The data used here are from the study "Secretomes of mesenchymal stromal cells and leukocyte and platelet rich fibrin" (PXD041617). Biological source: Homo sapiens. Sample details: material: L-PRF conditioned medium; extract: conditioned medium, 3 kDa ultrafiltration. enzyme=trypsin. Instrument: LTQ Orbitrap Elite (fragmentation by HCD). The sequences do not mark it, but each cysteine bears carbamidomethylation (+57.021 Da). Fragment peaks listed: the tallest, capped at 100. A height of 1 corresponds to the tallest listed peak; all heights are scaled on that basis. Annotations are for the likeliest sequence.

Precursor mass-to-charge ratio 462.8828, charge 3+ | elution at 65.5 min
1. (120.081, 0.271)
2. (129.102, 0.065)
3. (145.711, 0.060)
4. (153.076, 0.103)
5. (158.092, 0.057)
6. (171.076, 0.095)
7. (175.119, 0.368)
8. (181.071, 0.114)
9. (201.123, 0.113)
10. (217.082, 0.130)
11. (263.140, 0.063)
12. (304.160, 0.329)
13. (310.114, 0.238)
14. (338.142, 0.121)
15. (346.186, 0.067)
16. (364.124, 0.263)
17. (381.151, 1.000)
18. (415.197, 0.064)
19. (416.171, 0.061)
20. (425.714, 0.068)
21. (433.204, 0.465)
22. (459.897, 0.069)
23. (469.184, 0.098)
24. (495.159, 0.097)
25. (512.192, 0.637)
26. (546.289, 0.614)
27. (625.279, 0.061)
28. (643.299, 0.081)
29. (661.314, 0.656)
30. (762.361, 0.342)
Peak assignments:
m/z 153.076: a1
m/z 158.092: y1-NH3
m/z 175.119: y1
m/z 181.071: b1
m/z 217.082: int TD
m/z 304.160: y2
m/z 310.114: b2
m/z 381.151: b3
m/z 415.197: y3-H2O
m/z 433.204: y3
m/z 512.192: b4
m/z 546.289: y4
m/z 625.279: b5
m/z 643.299: y5-H2O
m/z 661.314: y5
m/z 762.361: y6
Rank 1: (carb)-HEAMITDLEER (prob. 90%)
Modifications: carbamylation on the N-terminus | Formula: C56H91N17O22S | Monoisotopic mass: 1385.6245 Da | Precursor mass error: +1.5 ppm | Bond coverage: 10 of 10 | From protein: Myosin-9 (MYH9, P35579) | Location: 1025-1035 | Protein's organism: Homo sapiens | Order taken from the database: none